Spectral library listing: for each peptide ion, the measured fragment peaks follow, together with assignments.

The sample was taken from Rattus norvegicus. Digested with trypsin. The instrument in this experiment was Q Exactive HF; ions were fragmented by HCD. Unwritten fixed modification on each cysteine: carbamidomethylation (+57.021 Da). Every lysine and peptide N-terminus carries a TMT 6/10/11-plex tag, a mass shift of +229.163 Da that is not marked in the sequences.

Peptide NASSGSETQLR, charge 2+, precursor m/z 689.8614
101.072  10% "Q immonium" / 102.056  7% "E immonium" / 116.071  6% / 156.113  5% / 158.093  16% "y1-NH3" / 175.119  80% "y1" / 176.160  7% / 188.159  7% /
217.438  25% / 217.465  25% / 230.171  58% "cleaved tag" / 247.197  7% / 248.180  9% / 271.177  18% "y2-NH3" / 288.204  8% "y2" / 304.290  9% /
316.217  10% "a1" / 344.213  38% "b1" / 373.152  10% / 381.225  6% / 387.256  18% "a2" / 412.096  6% / 415.251  34% "b2" / 482.240  6% /
500.284  5% "y4-NH3" / 502.285  18% "b3" / 503.751  8% / 517.307  39% "y4" / 589.315  6% "b4" / 602.336  9% / 637.377  6% / 646.341  13% "b5" /
657.826  6% / 658.342  100% / 659.358  9% / 660.351  6% / 667.357  7% / 667.851  13% / 667.988  6% / 668.345  15% /
669.362  7% / 680.857  26% "parent-H2O²⁺" / 681.352  57% "parent-NH3²⁺" / 681.846  33% / 683.693  7% / 733.370  14% "b6" / 790.403  8% "y7" / 834.416  7% "a7" /
844.394  7% "b7-H2O" / 862.413  47% "b7" / 877.441  12% "y8" / 878.427  7% / 945.445  8% "b8-H2O" / 963.455  22% "b8" / 964.471  38% "y9" / 1035.509  30% "y10" /
1091.510  30% "b9" / 1149.559  26% / 1150.540  7% / 1204.580  21% / 1205.600  8% / 1220.585  27% / 1221.592  82% / 1225.589  14%
Assignment confidence: very high

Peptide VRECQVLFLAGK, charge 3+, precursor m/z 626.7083
101.072  8% "Q immonium" / 110.072  38% / 120.081  30% "F immonium" / 136.076  20% / 175.120  8% / 217.134  6% / 223.156  5% / 230.171  34% "cleaved tag" /
245.129  6% / 248.181  19% / 251.150  11% / 313.104  16% / 316.165  8% / 345.200  5% / 362.241  8% / 376.276  37% "y1" /
433.298  28% "y2" / 437.744  5% / 451.740  11% "b5²⁺" / 453.227  9% / 460.174  10% / 463.311  9% / 472.330  6% / 473.330  100% /
482.258  5% / 487.275  15% / 493.958  9% / 494.676  8% / 501.274  20% "b6²⁺" / 504.336  43% "y3" / 513.281  11% / 519.820  28% /
531.208  6% / 532.363  6% / 543.819  7% / 550.341  8% / 557.817  32% "b7²⁺" / 566.309  10% / 570.378  8% / 586.417  22% /
595.294  17% / 598.379  10% / 617.430  19% / 628.362  7% / 631.352  28% "b8²⁺" / 658.887  5% / 668.270  16% / 687.893  10% "b9²⁺" /
694.365  7% / 707.414  6% / 707.914  7% / 713.401  5% / 723.481  12% / 740.432  7% / 741.511  6% / 764.491  15% "y5" /
781.352  7% / 788.861  5% / 789.364  8% / 855.064  11% / 860.999  8% / 861.490  10% / 1001.543  5% "b6" / 1114.627  5% "b7"
Assignment confidence: very high